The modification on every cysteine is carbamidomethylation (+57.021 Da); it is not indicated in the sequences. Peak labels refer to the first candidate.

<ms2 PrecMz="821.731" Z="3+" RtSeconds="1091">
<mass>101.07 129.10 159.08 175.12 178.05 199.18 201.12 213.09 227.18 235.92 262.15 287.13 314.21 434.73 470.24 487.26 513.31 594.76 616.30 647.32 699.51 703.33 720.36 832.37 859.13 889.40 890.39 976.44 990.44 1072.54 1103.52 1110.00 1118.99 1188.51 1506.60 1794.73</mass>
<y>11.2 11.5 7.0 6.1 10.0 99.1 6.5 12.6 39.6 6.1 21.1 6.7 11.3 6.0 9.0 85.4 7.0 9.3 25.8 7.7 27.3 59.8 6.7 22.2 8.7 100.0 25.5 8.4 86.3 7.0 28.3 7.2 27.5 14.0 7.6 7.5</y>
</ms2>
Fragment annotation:
y1	175.12
y2	262.15
y4	487.26
y5	616.30
y6	703.33
y7	832.37
y8	889.40
y9	990.44
y10	1103.52
y21(2+)	1118.99
b2	227.18
b3	314.21
b5	513.31
b10	1072.54
y4-17	470.24
y21-18(2+)	1110.00
a2	199.18
int. SA	159.08
int. IS	201.12
int. SAQ	287.13
imm. Q	101.07
Proposed sequence: LISAQGCKVDNSSLTGESEPQSR
Estimated confidence: 99%
PTMs: only the fixed ones; Chemical formula: C99H167N31O40S; Calculated mass: 2462.1707 Da; Neutral mass: 2462.171 Da; Order not shown by the fragments: A4-Q5, G6-D10, N11-S13, P20-Q21

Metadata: Origin (species): Homo sapiens. Conditions of this sample: material: ejaculated spermatozoa. Digestion: trypsin. The peptide ions were fragmented by HCD.